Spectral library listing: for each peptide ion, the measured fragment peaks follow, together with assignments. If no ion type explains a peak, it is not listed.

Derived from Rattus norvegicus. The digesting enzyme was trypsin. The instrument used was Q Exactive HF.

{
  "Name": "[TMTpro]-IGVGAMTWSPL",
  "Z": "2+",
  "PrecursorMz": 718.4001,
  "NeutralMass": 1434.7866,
  "msms": {"157.097": [90, "GV internal"], "159.092": [365, "immonium W"], "185.092": [88, "SP internal"], "215.085": [26, "MT-H2O internal"], "229.155": [999, "y2"], "233.096": [17, "MT internal"], "260.139": [18, "TW-CO internal"], "274.119": [16, "WS internal"], "288.134": [26, "TW internal"], "298.176": [15, "y3-H2O"], "305.214": [55, "intact tag"], "316.187": [148, "y3"], "390.304": [72, "a1"], "418.298": [242, "b1"], "475.320": [128, "b2"], "546.393": [62, "a3"], "574.388": [207, "b3"], "631.410": [286, "b4"], "674.452": [73, "a5"], "702.447": [647, "b5"], "709.400": [50, "parent-H2O²⁺"], "805.491": [29, "a6"], "833.487": [407, "b6"], "906.540": [52, "a7"], "916.524": [135, "b7-H2O"], "917.526": [150, "b7-H2O 13C"], "934.534": [177, "b7"], "1092.620": [72, "a8"], "1102.602": [29, "b8-H2O"], "1120.615": [52, "b8"], "1189.637": [40, "b9-H2O"]}
}
Estimated confidence: firm, 99%

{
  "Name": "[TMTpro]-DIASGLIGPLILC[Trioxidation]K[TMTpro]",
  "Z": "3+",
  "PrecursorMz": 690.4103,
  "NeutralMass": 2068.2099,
  "msms": {"268.166": [118, "IGP internal"], "305.215": [235, "intact tag"], "324.228": [69, "PLI internal"], "381.250": [52, "LIGP internal"], "392.246": [394, "a1"], "420.241": [64, "b1"], "451.320": [999, "y1"], "505.331": [381, "a2"], "533.324": [82, "b2"], "602.315": [259, "y2"], "604.362": [84, "b3"], "715.399": [120, "y3"], "730.406": [74, "b5-H2O"], "748.416": [461, "b5"], "833.505": [108, "a6"], "861.500": [516, "b6"], "974.585": [202, "b7"], "1031.606": [212, "b8"]}
}
Estimated confidence: good, 90%